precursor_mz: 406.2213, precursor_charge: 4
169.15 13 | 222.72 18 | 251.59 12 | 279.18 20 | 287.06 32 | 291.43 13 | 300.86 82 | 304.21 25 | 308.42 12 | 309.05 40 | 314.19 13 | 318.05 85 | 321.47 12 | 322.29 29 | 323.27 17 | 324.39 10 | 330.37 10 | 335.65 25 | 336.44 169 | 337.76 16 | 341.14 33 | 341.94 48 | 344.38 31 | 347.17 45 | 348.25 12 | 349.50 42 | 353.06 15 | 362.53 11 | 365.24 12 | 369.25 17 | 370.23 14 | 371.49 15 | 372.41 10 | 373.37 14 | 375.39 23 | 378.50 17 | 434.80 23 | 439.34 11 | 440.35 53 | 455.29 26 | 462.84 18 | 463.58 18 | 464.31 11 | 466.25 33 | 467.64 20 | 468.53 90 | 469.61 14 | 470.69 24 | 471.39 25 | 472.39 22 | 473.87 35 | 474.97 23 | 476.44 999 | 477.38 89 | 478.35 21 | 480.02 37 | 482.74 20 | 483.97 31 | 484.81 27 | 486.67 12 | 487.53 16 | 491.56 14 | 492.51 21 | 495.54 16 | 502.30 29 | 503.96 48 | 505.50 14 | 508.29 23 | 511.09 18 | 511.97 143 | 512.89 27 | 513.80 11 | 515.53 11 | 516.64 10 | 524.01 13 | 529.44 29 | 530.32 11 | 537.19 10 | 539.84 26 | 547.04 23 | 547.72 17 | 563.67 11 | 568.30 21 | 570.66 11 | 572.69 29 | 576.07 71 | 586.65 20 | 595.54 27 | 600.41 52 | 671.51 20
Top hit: M[+15.9949]RTPLGRPPGAEPAR
P(correct): 90%
PTMs: oxidation on M1
Elemental formula: C68H116N24O20S
Theoretical neutral mass: 1620.8518 Da
Error: +2.6 ppm
Intensity explained: 13%
Bond coverage: 3 of 14
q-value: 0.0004
Protein: Vesicle transport protein (SFT2D1, F6RFZ0)
Location: 1-15
Species: Bos taurus
Order not fixed by the main ion series: M1-R2, T3-P4, L5-P9, G10-R15
Labelled peaks: y6²⁺ at 300.86, b2 at 304.21, b6²⁺ or y10³⁺ at 336.44, b4 at 502.30, b9²⁺ at 511.97

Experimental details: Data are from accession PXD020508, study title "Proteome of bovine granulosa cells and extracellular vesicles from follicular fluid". Source species: Bos taurus. The sample: material: follicular fluid extracellular vesicles; setting: small antral follicles 3-6 mm; extract: SDS-PAGE 10 bands, in-gel trypsin digest. Proteins were cut into peptides with trypsin. For these measurements the instrument was LTQ Orbitrap Velos. Expect fragment mass errors of up to 0.5 m/z.